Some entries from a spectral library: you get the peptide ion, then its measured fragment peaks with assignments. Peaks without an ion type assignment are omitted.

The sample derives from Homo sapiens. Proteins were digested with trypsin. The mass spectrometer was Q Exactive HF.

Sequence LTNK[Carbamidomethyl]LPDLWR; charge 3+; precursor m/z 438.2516
158.094 5 y1-NH3
159.093 22 Imm-W
175.120 30 y1
187.145 18 a2
197.130 6 b2-H2O
215.140 7 b2
326.173 6 int LPD
343.686 8 y5 2+
361.197 10 y2
413.255 6 int NK[Carbamidomethyl]L
474.284 36 y3
486.304 5 a4
497.276 7 b4-NH3
514.301 7 b4
589.313 22 y4
669.345 6 y5-NH3
686.364 100 y5
799.445 25 y6
984.567 6 y7
Chance of being right: 0.90